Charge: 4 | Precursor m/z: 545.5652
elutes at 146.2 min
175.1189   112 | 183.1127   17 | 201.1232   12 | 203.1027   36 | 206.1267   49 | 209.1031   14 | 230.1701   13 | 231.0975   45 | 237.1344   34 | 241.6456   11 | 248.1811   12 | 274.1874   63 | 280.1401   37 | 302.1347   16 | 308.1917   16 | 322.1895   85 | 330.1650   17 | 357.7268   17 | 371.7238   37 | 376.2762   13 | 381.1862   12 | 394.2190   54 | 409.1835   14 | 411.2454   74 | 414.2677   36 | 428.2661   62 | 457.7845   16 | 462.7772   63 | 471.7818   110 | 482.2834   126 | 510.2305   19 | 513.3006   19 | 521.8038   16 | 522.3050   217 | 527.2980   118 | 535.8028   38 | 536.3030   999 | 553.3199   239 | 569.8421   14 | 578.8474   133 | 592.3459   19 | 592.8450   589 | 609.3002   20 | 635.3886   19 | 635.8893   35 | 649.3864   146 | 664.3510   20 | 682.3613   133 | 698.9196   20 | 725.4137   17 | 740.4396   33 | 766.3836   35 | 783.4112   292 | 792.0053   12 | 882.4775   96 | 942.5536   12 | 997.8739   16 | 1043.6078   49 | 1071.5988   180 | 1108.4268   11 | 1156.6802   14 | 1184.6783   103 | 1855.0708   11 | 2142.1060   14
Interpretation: [+229.1629]-RQEVISELLVTEAAHVR
Confidence: almost certain
Elemental formula: C92[13C]4H164N27[15N]O29; Calculated mass: 2178.2324 Da; Mass error: -0.3 ppm; Matched intensity: 85%; Bonds covered: 14 of 16; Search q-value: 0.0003; Protein match: Rho guanine nucleotide exchange factor 1 (ARHGEF1, Q92888); Species: Homo sapiens; Neutral mass: 2178.232 Da; Stretches of unproven order: R1-E3
Explained peaks:
175.1189   112 y1 | 183.1127   17 internal IS-18 | 201.1232   12 internal IS | 203.1027   36 internal TE-28 | 206.1267   49 y3(2+) | 209.1031   14 internal AH | 230.1701   13 intact tag | 231.0975   45 internal TE | 237.1344   34 internal HV | 241.6456   11 y4(2+) | 248.1811   12 unassigned | 274.1874   63 y2 | 280.1401   37 internal AAH | 302.1347   16 internal TEA | 308.1917   16 unassigned | 322.1895   85 b3(2+) | 330.1650   17 internal ISE | 357.7268   17 unassigned | 371.7238   37 b4(2+) | 376.2762   13 unassigned | 381.1862   12 unassigned | 394.2190   54 y3-17 | 409.1835   14 internal EAAH | 411.2454   74 y3 | 414.2677   36 unassigned | 428.2661   62 b5(2+) | 457.7845   16 unassigned | 462.7772   63 b6-18(2+) | 471.7818   110 b6(2+) | 482.2834   126 y4 | 510.2305   19 unassigned | 513.3006   19 unassigned | 521.8038   16 unassigned | 522.3050   217 unassigned | 527.2980   118 b7-18(2+) | 535.8028   38 unassigned | 536.3030   999 b7(2+) | 553.3199   239 y5 | 569.8421   14 unassigned | 578.8474   133 unassigned | 592.3459   19 unassigned | 592.8450   589 b8(2+) | 609.3002   20 unassigned | 635.3886   19 unassigned | 635.8893   35 unassigned | 649.3864   146 b9(2+) | 664.3510   20 y6-18 | 682.3613   133 y6 | 698.9196   20 b10(2+) | 725.4137   17 b4-17 | 740.4396   33 b11-18(2+) | 766.3836   35 y7-17 | 783.4112   292 y7 | 792.0053   12 unassigned | 882.4775   96 y8 | 942.5536   12 b6 | 997.8739   16 unassigned | 1043.6078   49 a7 | 1071.5988   180 b7 | 1108.4268   11 unassigned | 1156.6802   14 a8 | 1184.6783   103 b8 | 1855.0708   11 unassigned | 2142.1060   14 unassigned

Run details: The sample under study is from Homo sapiens. Sample details: material: lung tissue; clinical group: never-smoker lung adenocarcinoma without EGFR or ALK alteration; extract: tryptic peptides, high-pH reversed-phase fraction, global proteome; fraction: 11. Enzyme used for proteolysis: trypsin. Peptides were fragmented with HCD and the spectra were recorded on Q Exactive.